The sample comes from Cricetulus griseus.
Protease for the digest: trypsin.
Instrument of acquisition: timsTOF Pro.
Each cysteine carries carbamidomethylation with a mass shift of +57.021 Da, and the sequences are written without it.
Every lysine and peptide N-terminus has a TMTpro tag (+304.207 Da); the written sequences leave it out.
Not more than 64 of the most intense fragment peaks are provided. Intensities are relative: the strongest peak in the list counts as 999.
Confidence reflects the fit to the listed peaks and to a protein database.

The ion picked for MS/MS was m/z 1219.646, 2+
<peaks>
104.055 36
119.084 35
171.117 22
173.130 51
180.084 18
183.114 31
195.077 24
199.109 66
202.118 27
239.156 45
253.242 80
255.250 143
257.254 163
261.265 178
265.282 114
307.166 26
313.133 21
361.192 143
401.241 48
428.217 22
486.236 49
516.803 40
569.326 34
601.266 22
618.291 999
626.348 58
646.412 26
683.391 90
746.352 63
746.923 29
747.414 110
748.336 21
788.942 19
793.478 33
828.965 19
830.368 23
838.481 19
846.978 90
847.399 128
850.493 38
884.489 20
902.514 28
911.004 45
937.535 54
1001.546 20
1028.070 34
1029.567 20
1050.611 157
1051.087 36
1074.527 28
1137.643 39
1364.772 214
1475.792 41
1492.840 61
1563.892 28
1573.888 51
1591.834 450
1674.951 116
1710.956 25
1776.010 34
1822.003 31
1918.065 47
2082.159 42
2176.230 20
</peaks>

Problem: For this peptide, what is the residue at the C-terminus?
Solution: N (asparagine).

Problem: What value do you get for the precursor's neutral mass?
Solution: First m/z − 1.00728, then × 2: 2437.277 Da.

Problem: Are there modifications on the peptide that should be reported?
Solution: No reportable modification.

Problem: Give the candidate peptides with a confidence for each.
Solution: LLDFGSLSNLQVTQPTVGMN
Est. probability: 99%

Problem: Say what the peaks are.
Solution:
- y6, 618.29
- y7 +Q, 746.35
- y8 +T, 847.40
- y10 +QV, 1074.53
- b3 +LLD, 646.41
- b4 +F, 793.48
- b5 +G, 850.49
- b6 +S, 937.54
- b7 +L, 1050.61
- b8 +S, 1137.64
- b10 +NL, 1364.77
- b11 +Q, 1492.84
- b15, 1918.07
- y6-NH3, 601.27
- y8-NH3, 830.37
- b11-NH3, 1475.79
- b12-H2O, 1573.89
- b13-H2O, 1674.95
- internal PT, 199.11
- internal TQPT, 428.22
- internal PTVGM, 486.24
- M immonium, 104.06

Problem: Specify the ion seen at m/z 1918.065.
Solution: That peak, m/z 1918.065, is b15: the first 15 residues (LLDFGSLSNLQVTQP), charge 1+.

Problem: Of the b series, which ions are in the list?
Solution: b3, b4, b5, b6, b7, b8, b10, b11 and b15.

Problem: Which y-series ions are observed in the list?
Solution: y6, y7, y8 and y10.

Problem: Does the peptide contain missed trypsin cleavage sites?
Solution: None.